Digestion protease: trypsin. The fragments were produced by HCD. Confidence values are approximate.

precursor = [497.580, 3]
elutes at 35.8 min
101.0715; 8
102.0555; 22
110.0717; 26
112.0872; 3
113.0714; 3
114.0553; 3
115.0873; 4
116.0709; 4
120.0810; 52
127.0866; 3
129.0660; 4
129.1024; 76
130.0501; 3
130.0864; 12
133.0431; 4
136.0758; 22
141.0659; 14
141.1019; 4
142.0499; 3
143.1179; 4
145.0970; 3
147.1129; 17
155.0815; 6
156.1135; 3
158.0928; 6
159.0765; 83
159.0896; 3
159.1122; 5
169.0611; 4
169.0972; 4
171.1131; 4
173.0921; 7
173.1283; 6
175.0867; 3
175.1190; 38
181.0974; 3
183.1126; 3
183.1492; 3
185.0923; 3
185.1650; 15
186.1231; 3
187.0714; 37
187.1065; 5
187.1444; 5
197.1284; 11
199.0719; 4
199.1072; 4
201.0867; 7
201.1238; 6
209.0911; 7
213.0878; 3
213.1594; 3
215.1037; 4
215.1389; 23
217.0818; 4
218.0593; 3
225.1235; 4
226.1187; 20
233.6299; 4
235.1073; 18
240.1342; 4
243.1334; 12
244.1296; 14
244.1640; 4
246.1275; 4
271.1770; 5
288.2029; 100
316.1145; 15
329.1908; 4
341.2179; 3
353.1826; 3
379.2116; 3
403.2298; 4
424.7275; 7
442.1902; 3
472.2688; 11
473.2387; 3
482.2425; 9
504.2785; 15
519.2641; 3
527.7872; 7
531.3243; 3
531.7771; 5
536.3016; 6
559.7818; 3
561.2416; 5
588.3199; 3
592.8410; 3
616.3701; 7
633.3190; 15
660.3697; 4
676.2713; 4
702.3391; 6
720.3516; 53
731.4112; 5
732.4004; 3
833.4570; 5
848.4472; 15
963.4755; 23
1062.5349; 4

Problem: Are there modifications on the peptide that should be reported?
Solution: None to report.

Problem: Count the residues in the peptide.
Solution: 13 residues long.

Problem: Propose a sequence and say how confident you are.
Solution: DAELVDKSETDLR [high]

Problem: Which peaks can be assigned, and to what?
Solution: 288.2029 -> y2 | 159.0765 -> a2 | 720.3516 -> y6 | 175.1190 -> y1 | 187.0714 -> b2 | 963.4755 -> y8 | 215.1389 -> int. EL-28 | 102.0555 -> Imm-E | 504.2785 -> y4 | 848.4472 -> y7 | 316.1145 -> b3 | 185.1650 -> int. LV-28 | 633.3190 -> y5 | 244.1296 -> y4-17^2 | 243.1334 -> int. EL | 482.2425 -> y8^2 | 424.7275 -> y7^2 | 201.0867 -> int. AE | 173.0921 -> int. AE-28 | 158.0928 -> y1-17 | 702.3391 -> y6-18 | 531.7771 -> y9^2 | 271.1770 -> y2-17 | 187.1065 -> int. VD-28 | 403.2298 -> y3 | 1062.5349 -> y9 | 225.1235 -> int. EL-18 | 215.1037 -> int. VD | 217.0818 -> int. SE | 169.0611 -> b2-18 | 199.0719 -> int. SE-18 | 213.1594 -> int. LV | 112.0872 -> Imm-R-17 | 473.2387 -> y8-18^2 | 588.3199 -> y10^2